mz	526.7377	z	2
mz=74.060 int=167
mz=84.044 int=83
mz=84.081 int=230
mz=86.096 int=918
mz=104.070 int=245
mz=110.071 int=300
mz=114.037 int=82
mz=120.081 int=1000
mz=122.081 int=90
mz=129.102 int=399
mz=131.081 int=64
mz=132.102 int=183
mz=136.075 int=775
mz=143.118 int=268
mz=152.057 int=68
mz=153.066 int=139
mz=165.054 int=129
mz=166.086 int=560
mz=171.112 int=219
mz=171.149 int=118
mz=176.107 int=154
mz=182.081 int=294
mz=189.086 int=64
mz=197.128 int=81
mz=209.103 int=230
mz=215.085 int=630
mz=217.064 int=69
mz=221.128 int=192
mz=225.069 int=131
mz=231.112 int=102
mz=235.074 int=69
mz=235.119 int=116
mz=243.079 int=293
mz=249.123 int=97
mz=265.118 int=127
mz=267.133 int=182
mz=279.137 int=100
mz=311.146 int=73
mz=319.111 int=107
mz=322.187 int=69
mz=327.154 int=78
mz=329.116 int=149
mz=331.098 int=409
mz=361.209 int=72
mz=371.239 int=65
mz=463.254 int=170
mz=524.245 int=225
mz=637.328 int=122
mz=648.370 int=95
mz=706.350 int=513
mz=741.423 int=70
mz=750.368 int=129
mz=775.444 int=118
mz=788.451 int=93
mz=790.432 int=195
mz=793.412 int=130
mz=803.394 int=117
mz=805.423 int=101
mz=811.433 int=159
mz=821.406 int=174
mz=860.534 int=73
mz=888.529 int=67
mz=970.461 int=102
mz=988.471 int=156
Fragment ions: 182.081 y1 +Y; 329.116 y2 +M[Oxidation]; 209.103 b2 +HA; 322.187 b3 +I; 524.245 b5 +SD; 637.328 b6 +L; 265.118 y2-CH4SO; 706.350 b7-H2O; 86.096 immonium L/I; 110.071 immonium H; 136.075 immonium Y
Candidate: HAISDLSM[Oxidation]Y (almost certain)
Modified residues: oxidation on M8
Theoretical neutral mass: 1051.4644 Da
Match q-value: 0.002
Organism: Homo sapiens
Observed mass: 1051.461 Da

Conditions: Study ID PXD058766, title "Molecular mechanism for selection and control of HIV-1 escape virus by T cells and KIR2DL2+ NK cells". Species listed for the study: Homo sapiens and Human immunodeficiency virus 1. Experimental condition: strain: CD4.221-C*12:02; material: B lymphoblastoid cells; treatment: HIV-1 NL4-3 infection; genotype: virus wild type; time: 3 days post infection; extract: HLA class I peptides (W6/32 immunoprecipitation); fraction: odd fraction pool. The peptides went into the measurement without being digested by a protease. The experiment used Q Exactive HF as its mass spectrometer.